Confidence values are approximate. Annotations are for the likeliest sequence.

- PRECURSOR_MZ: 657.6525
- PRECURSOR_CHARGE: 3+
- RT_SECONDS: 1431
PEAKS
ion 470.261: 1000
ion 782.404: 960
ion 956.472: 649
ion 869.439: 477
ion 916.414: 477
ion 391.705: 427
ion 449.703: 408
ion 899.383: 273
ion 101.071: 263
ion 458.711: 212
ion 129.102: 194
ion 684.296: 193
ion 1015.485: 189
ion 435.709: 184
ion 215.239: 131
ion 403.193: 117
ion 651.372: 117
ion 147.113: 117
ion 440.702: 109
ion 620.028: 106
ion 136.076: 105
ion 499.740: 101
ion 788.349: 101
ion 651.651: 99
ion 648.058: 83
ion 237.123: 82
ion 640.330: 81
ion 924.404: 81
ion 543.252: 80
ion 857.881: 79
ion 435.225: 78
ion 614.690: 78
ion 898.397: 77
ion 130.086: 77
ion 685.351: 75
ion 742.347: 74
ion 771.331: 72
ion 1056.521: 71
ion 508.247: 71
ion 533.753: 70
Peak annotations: 147.11 y1 +K; 470.26 y4 +PPE; 685.35 y6 +SQ; 782.40 y7 +P; 391.71 y7^2+; 869.44 y8 +S; 435.23 y8^2+; 956.47 y9 +S; 543.25 b4; 788.35 b7 +GTS; 916.41 b8 +Q; 458.71 b8^2+; 1015.49 b9 +V; 508.25 b9^2+; 129.10 y1-18; 130.09 y1-17; 684.30 b6-17; 771.33 b7-17; 898.40 b8-18; 899.38 b8-17; 449.70 b8-18^2+; 499.74 b9-17^2+; 742.35 b14-18^2+; 101.07 a1; 651.65 prec-18^3+
Top candidate: QEERGTSQVSSPSQPPEK
Certainty: 99%
Other contenders: none close
Modified residues: none
Elemental formula: C80H131N25O33
Calculated mass: 1969.9341 Da
Precursor mass error: +0.8 ppm
Bonds covered: 9 of 17
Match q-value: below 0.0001
From protein: [F-actin]-monooxygenase MICAL3 (Mical3, Q8CJ19)
Location: 1144-1161
Precursor neutral mass: 1969.936 Da

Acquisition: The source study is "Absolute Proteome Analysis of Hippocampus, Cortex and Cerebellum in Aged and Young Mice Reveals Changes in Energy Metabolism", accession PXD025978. The sample material stems from Mus musculus. Peptides were produced with trypsin as the protease. The instrument was Q Exactive HF, and the fragmentation method was HCD.